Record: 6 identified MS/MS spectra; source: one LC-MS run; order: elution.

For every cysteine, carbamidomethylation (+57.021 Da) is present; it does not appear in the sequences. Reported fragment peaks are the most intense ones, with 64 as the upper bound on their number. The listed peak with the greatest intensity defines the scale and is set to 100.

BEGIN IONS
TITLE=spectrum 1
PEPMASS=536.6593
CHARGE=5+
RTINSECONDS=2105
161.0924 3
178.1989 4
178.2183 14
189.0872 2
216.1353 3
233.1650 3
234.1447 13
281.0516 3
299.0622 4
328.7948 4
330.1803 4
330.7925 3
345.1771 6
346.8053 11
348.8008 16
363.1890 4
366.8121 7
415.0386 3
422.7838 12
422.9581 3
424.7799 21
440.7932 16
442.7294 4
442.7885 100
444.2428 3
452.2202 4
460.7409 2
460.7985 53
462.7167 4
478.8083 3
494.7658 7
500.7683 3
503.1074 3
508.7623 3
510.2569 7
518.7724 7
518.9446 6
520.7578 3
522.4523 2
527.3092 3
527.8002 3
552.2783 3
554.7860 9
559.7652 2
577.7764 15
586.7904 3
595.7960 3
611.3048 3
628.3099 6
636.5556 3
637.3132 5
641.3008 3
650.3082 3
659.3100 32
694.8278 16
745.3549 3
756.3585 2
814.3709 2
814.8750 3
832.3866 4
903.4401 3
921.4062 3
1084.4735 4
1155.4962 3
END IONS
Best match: TSSHSKQFISSTAYNREGSTFESK
Confidence in the match: high, 99%
Modified residues: none
Precursor mass error: +1.1 ppm
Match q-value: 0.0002
Fragment matches: 161.0924: a2+, 189.0872: b2+, 216.1353: y2-H2O+, 234.1447: y2+, 345.1771: y3-H2O+, 363.1890: y3+, 452.2202: b8++, 508.7623: b9++, 510.2569: y4+, 520.7578: y9++, 552.2783: b10++, 577.7764: y10++, 586.7904: b11-H2O++, 595.7960: b11++, 611.3048: y5+, 628.3099: b6+, 637.3132: b12-H2O++, 650.3082: y11-H2O++, 659.3100: y11++, 694.8278: y12++, 745.3549: y13++, 756.3585: b7+, 832.3866: y15++, 903.4401: b8+

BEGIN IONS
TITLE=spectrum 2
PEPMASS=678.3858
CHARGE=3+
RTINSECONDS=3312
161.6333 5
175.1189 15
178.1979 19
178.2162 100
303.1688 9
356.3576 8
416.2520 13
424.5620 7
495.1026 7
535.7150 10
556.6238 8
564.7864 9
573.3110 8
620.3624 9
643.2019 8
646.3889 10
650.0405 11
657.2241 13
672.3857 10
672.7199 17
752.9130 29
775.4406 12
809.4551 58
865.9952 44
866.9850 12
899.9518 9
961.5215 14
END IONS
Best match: SSKIIHRIHWESASLLR
Confidence in the match: fairly high, 90%
Modified residues: none
Precursor mass error: +1.2 ppm
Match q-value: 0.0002
Fragment matches: 175.1189: y1+, 303.1688: b3+, 416.2520: b4+, 620.3624: y15+++, 646.3889: y6+, 672.3857: precursor-H2O+++, 672.7199: precursor-NH3+++, 752.9130: y12++, 775.4406: y7+, 809.4551: y13++, 865.9952: y14++, 961.5215: y8+

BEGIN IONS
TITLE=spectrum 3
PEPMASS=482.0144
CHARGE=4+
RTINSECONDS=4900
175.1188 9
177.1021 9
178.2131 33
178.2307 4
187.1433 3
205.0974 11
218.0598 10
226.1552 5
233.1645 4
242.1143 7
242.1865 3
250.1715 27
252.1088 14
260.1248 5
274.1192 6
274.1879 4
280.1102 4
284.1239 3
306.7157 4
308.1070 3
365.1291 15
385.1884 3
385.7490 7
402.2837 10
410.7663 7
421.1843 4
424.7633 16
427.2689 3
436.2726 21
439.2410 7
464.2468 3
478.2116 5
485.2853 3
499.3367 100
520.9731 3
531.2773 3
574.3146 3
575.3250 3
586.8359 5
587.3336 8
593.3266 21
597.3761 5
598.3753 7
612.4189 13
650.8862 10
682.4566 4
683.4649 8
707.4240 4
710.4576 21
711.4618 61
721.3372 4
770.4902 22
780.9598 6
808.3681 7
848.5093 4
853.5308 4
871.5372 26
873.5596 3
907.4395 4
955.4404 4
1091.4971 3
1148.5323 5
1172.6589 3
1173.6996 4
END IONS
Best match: FGCFLKDSVTGTLPKVR
Confidence in the match: high, 99%
Modified residues: only the fixed ones
Precursor mass error: +2.3 ppm
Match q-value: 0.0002
Fragment matches: 175.1188: y1+, 177.1021: a2+, 205.0974: b2+, 218.0598: GC internal, 226.1552: PK internal, 242.1143: TGT-H2O internal, 242.1865: LK internal, 250.1715: y4++, 260.1248: TGT internal, 274.1879: y2+, 280.1102: CF-CO internal, 306.7157: y5++, 308.1070: CF internal, 365.1291: b3+, 385.7490: y7++, 402.2837: y3+, 427.2689: y8-H2O++, 436.2726: y8++, 478.2116: GCFL internal, 499.3367: y4+, 520.9731: y14+++, 574.3146: y15+++, 586.8359: y11++, 593.3266: y16+++, 612.4189: y5+, 650.8862: y12++, 707.4240: y13++, 770.4902: y7+, 780.9598: y14++, 853.5308: y8-H2O+, 871.5372: y8+, 955.4404: b8+, 1172.6589: y11+

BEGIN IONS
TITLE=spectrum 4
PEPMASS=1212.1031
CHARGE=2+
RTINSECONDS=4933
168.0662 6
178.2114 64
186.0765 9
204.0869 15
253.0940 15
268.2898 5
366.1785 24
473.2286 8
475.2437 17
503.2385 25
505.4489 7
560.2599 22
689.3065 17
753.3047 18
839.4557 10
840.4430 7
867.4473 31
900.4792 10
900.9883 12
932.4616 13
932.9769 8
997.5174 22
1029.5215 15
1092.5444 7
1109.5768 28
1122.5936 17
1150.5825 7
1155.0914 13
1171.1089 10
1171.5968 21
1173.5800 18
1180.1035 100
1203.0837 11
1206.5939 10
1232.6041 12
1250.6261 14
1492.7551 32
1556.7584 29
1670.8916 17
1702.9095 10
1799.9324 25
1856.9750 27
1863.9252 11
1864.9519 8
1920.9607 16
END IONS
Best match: DHLHGPPLPQGTPPLLPM(ox)SCSR
Confidence in the match: fairly high, 90%
Modified residues: oxidation on M18
Precursor mass error: +1.3 ppm
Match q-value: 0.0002
Fragment matches: 253.0940: b2+, 366.1785: b3+, 475.2437: a4+, 503.2385: b4+, 560.2599: b5+, 689.3065: y6-CH4SO+, 753.3047: y6+, 839.4557: a8+, 867.4473: b8+, 900.4792: y17-CH4SO++, 900.9883: y17-CH4SO++ M+1, 932.4616: y17++, 997.5174: y19-CH4SO++, 1029.5215: y19++, 1092.5444: b10+, 1109.5768: y10-CH4SO+, 1173.5800: y10+, 1180.1035: precursor-CH4SO++, 1203.0837: precursor-H2O++, 1232.6041: b12-H2O+, 1250.6261: b12+, 1492.7551: y14-CH4SO+, 1556.7584: y14+, 1670.8916: b16+, 1856.9750: y18-CH4SO+, 1863.9252: y17+, 1920.9607: y18+

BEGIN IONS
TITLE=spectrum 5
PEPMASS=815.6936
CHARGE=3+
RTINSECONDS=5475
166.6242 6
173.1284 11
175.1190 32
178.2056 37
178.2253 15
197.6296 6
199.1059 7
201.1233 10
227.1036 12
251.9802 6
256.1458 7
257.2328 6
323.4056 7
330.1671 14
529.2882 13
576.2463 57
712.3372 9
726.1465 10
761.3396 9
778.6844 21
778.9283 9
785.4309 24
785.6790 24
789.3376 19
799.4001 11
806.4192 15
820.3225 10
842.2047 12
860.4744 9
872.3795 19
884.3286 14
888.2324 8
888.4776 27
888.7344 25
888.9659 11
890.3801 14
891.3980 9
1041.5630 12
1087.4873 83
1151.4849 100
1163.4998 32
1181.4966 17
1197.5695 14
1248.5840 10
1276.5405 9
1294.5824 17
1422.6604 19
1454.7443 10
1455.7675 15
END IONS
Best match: MHSVNGYTFGSLPGLSM(ox)CAEDR
Confidence in the match: fairly high, 90%
Modified residues: oxidation on M17
Precursor mass error: +1.3 ppm
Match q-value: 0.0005
Fragment matches: 175.1190: y1+, 576.2463: y10++, 761.3396: a7+, 789.3376: b7+, 820.3225: y7-CH4SO+, 872.3795: b8-H2O+, 884.3286: y7+, 890.3801: b8+, 1087.4873: y10-CH4SO+, 1151.4849: y10+, 1163.4998: b11-H2O+, 1181.4966: b11+, 1294.5824: b12+

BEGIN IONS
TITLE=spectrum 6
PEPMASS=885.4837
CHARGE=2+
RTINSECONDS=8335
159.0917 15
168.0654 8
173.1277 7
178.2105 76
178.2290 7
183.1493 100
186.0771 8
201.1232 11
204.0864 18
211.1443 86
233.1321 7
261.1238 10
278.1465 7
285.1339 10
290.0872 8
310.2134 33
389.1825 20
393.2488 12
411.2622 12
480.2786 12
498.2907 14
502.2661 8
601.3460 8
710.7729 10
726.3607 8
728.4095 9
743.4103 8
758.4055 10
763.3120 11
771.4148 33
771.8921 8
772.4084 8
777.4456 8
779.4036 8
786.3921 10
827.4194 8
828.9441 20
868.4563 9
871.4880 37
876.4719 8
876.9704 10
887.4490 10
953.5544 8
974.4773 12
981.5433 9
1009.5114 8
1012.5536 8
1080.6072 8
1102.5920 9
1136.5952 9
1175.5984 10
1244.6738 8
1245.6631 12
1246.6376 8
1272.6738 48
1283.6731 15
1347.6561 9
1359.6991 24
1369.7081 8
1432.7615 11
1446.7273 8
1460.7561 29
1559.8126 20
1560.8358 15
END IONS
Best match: LPVNGFRSYVDLYVK
Confidence in the match: fairly high, 90%
Modified residues: none
Precursor mass error: +0.9 ppm
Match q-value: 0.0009
Protein: DNA topoisomerase 2 (TOP2B, F7E563)
Species: Macaca mulatta
Fragment matches: 183.1493: a2+, 211.1443: b2+, 310.2134: b3+, 771.4148: y13-H2O++, 828.9441: y14++, 871.4880: b8+, 876.4719: precursor-H2O++, 876.9704: precursor-NH3++, 1272.6738: y10-NH3+, 1460.7561: y12+, 1559.8126: y13+

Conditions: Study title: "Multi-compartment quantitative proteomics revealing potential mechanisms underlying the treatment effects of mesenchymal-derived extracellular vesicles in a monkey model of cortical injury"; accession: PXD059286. Species: Macaca mulatta. Sample conditions: material: depleted plasma; health: cortical injury of primary motor cortex; time: 14 days after injury (before second infusion). Digestion enzyme: trypsin. Tandem mass spectra were obtained on Orbitrap Fusion Lumos by means of HCD fragmentation.